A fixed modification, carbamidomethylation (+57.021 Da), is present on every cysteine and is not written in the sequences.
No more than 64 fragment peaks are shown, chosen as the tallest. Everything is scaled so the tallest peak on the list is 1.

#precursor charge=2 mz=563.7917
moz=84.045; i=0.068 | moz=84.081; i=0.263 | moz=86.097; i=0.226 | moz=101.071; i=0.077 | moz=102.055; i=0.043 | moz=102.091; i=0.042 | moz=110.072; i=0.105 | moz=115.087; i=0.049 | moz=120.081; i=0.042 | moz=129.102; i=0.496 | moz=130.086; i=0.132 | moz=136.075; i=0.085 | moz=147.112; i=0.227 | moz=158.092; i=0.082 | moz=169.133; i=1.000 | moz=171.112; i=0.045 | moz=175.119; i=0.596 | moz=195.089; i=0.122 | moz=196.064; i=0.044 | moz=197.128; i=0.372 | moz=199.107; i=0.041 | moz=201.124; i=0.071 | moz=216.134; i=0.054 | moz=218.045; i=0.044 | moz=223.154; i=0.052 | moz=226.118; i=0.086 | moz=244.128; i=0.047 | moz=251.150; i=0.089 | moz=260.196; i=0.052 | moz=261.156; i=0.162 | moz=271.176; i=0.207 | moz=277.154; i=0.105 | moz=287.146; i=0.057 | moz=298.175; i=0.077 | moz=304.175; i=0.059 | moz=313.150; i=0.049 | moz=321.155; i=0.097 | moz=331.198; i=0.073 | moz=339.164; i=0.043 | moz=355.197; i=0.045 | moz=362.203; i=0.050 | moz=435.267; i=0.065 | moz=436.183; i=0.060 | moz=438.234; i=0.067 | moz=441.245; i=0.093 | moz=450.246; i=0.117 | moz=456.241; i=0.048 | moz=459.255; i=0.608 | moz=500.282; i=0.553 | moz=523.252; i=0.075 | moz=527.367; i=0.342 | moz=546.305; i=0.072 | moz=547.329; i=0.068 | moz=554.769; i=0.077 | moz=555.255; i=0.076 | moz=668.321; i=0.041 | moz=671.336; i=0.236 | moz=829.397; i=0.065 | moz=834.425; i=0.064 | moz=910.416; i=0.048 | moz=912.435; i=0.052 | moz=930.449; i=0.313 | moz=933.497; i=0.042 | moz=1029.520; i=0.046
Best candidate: PVTGTPDPTNK (0.99)
Formula: C48H79N13O18; Precursor mass error: +2.0 ppm; Share of listed intensity explained: 52%; Cleavages seen: 9 of 10; Protein: Myozenin-1b isoform X1 (myoz1b, A0AC58GV91); Residues: 2-12; Measured neutral mass: 1125.569 Da; Order not fixed by the main ion series: P6-D7
Fragment matches: 169.13 = a2; 459.26 = y4; 129.10 = y1-H2O; 197.13 = b2; 930.45 = y9; 84.08 = immonium K-NH3; 671.34 = y6; 147.11 = y1; 261.16 = y2; 130.09 = y1-NH3; 441.25 = y4-H2O; 298.18 = b3; 201.12 = internal VT; 438.23 = b5-H2O; 829.40 = y8; 912.44 = y9-H2O; 362.20 = y3; 313.15 = internal PTN; 456.24 = b5; 244.13 = y2-NH3; 1029.52 = y10; 355.20 = b4; 171.11 = internal TP-CO; 199.11 = internal TP; 668.32 = b7

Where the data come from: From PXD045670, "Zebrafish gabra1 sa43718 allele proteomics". The sample was obtained from Danio rerio. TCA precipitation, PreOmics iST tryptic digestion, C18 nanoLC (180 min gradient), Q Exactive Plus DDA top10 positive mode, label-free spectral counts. Proteolytic enzyme: trypsin.